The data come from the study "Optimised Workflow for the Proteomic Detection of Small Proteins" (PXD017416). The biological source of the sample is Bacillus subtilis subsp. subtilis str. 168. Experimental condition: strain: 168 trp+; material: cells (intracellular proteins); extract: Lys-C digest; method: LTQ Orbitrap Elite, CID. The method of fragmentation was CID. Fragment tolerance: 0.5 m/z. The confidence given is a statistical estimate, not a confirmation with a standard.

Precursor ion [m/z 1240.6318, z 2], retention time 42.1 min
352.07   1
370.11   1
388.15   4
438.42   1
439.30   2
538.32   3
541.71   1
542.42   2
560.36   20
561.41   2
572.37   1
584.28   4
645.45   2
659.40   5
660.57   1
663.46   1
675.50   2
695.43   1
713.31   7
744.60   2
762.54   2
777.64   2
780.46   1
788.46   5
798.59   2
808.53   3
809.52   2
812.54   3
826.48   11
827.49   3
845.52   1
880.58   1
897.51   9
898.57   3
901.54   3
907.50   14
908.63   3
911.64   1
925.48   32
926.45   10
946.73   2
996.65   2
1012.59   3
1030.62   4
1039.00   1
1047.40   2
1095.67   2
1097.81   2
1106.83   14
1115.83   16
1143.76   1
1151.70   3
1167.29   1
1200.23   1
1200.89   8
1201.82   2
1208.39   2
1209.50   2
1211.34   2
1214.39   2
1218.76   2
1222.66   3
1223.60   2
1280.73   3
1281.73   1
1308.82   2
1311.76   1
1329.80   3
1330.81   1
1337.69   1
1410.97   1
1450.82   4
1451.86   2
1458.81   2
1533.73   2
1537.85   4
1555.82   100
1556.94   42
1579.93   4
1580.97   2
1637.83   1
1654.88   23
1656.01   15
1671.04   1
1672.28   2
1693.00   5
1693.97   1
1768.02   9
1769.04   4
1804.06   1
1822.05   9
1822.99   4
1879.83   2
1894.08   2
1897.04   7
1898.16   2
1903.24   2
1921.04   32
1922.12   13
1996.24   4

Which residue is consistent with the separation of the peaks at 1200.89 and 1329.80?
The residue mass of glutamate (E) is 129.04, which matches the gap of 128.91.

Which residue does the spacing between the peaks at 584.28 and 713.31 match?
The residue mass of glutamate (E) is 129.04, which matches the gap of 129.03.

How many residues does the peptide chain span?
Its length is 22 residues.

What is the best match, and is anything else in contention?
1. YSHPVEIVPEEGIEIEVPSQTK [99%]

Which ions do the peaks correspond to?
1555.82 y14, 1556.94 y14 M+1, 925.48 b8, 1921.04 b17, 1654.88 y15, 560.36 y5, 1115.83 y20^2, 1656.01 y15 M+1, 1106.83 y20-H2O^2, 907.50 b8-H2O, 1922.12 b17 M+1, 826.48 b7, 926.45 b8 M+1, 1768.02 y16, 1822.05 b16, 897.51 a8, 1200.89 y11, 1897.04 y17, 713.31 b6, 1693.00 b15, 659.40 y6, 788.46 y7, 584.28 b5, 1769.04 y16 M+1, 1822.99 b16 M+1, 1579.93 b14, 1537.85 y14-H2O, 1450.82 b13, 1996.24 y18, 1030.62 y9, 388.15 b3, 1151.70 b10, 827.49 b7 M+1, 1012.59 y9-H2O, 1280.73 b11, 808.53 b7-H2O, 1329.80 y12, 908.63 b8-H2O M+1, 901.54 y8, 561.41 y5 M+1, 1201.82 y11 M+1, 1451.86 b13 M+1, 798.59 a7, 1898.16 y17 M+1, 542.42 y5-H2O, 1580.97 b14 M+1, 809.52 b7-H2O M+1, 1330.81 y12 M+1, 1337.69 b12, 660.57 y6 M+1, 1693.97 b15 M+1, 1281.73 b11 M+1

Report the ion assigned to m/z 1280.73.
m/z 1280.73 is b11: the first 11 residues (YSHPVEIVPEE), charge 1+.

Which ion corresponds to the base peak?
m/z 1555.82 is due to y14, that is, the last 14 residues (PEEGIEIEVPSQTK), charge 1+.